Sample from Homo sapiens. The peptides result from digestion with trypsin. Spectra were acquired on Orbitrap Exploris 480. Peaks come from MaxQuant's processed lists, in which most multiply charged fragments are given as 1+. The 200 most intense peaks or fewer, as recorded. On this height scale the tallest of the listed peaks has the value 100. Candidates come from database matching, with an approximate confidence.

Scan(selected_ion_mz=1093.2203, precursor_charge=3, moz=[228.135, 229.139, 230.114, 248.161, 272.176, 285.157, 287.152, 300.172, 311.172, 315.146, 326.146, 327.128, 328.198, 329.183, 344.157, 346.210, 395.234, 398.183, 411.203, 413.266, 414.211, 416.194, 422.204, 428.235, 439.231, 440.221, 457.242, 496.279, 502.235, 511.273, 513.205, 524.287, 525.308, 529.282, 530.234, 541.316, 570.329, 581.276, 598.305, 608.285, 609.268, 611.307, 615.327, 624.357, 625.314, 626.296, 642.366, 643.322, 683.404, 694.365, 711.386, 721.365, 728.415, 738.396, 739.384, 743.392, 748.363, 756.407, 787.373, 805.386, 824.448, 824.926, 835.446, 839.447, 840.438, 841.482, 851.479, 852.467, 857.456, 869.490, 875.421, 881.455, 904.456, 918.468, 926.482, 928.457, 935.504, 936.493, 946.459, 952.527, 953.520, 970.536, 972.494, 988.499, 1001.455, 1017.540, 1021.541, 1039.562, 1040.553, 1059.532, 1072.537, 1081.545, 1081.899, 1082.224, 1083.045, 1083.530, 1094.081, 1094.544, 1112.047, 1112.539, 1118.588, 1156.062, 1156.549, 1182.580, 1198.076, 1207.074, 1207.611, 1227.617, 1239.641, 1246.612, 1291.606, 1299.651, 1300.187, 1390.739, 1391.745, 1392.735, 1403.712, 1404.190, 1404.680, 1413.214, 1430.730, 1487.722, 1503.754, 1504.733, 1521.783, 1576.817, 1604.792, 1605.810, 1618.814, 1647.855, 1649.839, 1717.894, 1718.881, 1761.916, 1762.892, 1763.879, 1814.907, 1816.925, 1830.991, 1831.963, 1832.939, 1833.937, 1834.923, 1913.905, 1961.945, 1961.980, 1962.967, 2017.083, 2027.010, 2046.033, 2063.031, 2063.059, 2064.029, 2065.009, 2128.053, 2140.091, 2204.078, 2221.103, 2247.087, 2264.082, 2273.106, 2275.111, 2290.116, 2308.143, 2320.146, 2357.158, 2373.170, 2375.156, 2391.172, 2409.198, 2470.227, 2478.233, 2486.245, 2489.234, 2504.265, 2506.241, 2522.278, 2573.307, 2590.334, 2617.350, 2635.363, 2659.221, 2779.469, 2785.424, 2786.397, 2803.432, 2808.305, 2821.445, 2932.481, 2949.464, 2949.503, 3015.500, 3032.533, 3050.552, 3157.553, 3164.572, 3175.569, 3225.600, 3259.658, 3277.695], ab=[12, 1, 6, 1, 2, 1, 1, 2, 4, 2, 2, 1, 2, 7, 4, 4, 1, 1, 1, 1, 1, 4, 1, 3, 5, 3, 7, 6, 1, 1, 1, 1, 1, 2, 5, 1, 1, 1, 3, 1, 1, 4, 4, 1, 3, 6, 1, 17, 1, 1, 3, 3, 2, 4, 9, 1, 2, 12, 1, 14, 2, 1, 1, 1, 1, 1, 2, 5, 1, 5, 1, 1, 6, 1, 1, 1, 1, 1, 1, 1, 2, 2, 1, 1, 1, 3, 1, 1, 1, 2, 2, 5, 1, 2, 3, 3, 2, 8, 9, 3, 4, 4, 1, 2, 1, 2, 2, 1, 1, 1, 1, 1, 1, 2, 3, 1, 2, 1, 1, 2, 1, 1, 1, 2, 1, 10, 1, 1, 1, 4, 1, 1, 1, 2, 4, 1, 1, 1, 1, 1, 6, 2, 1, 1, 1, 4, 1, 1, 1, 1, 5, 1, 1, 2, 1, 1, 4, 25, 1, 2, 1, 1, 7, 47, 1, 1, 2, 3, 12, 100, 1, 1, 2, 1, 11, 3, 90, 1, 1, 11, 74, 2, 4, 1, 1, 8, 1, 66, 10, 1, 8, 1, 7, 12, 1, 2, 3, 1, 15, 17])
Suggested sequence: INTQWLLTSGTTEANAWK(cam)STLVGHDTFTK
Match probability: 75%
Ions assigned: [(248.16, "y2"), (395.23, "y3"), (496.28, "y4"), (611.31, "y5"), (748.36, "y6"), (805.39, "y7"), (904.46, "y8"), (1017.54, "y9"), (1118.59, "y10"), (1390.74, "y12"), (1576.82, "y13"), (1647.86, "y14"), (881.46, "y15++"), (1832.94, "y16"), (1961.98, "y17"), (2063.03, "y18"), (2221.10, "y20"), (2308.14, "y21"), (2409.20, "y22"), (2522.28, "y23"), (2635.36, "y24"), (2821.45, "y25"), (2949.50, "y26"), (3050.55, "y27"), (3164.57, "y28"), (228.14, "b2"), (329.18, "b3"), (457.24, "b4"), (643.32, "b5"), (756.41, "b6"), (869.49, "b7"), (970.54, "b8"), (787.37, "y7-H2O"), (972.49, "y17-H2O++"), (2204.08, "y20-NH3"), (2290.12, "y21-H2O"), (2391.17, "y22-H2O"), (2504.27, "y23-H2O"), (2617.35, "y24-H2O"), (2803.43, "y25-H2O"), (2932.48, "y26-NH3"), (3032.53, "y27-H2O"), (311.17, "b3-H2O"), (439.23, "b4-H2O"), (440.22, "b4-NH3"), (625.31, "b5-H2O"), (626.30, "b5-NH3"), (738.40, "b6-H2O"), (739.38, "b6-NH3"), (851.48, "b7-H2O"), (852.47, "b7-NH3"), (952.53, "b8-H2O"), (953.52, "b8-NH3"), (1039.56, "b9-H2O"), (615.33, "a5"), (728.42, "a6"), (230.11, "int(TQ)"), (272.18, "int(WL-CO)"), (287.15, "int(QW-CO)"), (300.17, "int(WL)"), (315.15, "int(QW)"), (326.15, "int(NTQ-H2O)"), (344.16, "int(NTQ)"), (398.18, "int(TQW-H2O)"), (416.19, "int(TQW)"), (428.24, "int(QWL)"), (529.28, "int(TQWL)"), (530.23, "int(NTQW)"), (541.32, "int(QWLL)"), (229.14, "b2 isotope"), (1833.94, "y16 isotope"), (1962.97, "y17 isotope"), (2064.03, "y18 isotope")]